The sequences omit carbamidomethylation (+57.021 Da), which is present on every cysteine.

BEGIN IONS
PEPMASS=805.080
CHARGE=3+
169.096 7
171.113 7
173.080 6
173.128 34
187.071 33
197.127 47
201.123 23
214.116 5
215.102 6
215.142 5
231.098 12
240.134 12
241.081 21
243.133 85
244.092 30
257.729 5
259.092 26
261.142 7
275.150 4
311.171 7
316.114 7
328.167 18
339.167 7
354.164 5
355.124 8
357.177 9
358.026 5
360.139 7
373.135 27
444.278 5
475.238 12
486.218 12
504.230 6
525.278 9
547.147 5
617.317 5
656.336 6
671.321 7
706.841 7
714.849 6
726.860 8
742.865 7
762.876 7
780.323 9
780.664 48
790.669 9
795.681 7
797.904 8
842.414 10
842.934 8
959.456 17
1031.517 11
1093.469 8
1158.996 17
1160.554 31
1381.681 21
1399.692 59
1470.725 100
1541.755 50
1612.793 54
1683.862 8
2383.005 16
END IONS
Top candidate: SLTEEMALREPAAAAAALLGGEEI (prob. 90%)
Molecular formula: C103H173N27O37S; Monoisotopic mass: 2412.2206 Da; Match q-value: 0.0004; Protein match: Dickkopf-related protein 3 (DKK3, Q9UBP4)
Identified fragments:
mz,ion
169.096,int. PA
171.113,int. LG
173.128,a2
187.071,int. GE
201.123,b2
214.116,int. AAA
231.098,int. TE
240.134,int. PAA
241.081,int. EE-H2O
243.133,y2-H2O
244.092,int. GGE
259.092,int. EE
261.142,y2
311.171,int. PAAA
316.114,int. GEE
357.177,int. LGGE
360.139,int. TEE
373.135,int. GGEE
486.218,y5-H2O
504.230,y5
617.317,y6
726.860,b14-H2O(2+)
762.876,b15-NH3(2+)
797.904,b16-H2O(2+)
842.414,b17(2+)
1031.517,b9
1160.554,b10
1381.681,b13-H2O
1399.692,b13
1470.725,b14
1541.755,b15
1612.793,b16
1683.862,b17

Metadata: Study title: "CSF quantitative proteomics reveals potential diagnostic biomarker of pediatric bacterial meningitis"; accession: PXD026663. Sampled organism(s): Homo sapiens. Recorded for this sample: material: cerebrospinal fluid. enzyme=trypsin. The mass spectrometer used for acquisition was Q Exactive. Note that fragments of known charge are reported as if singly charged.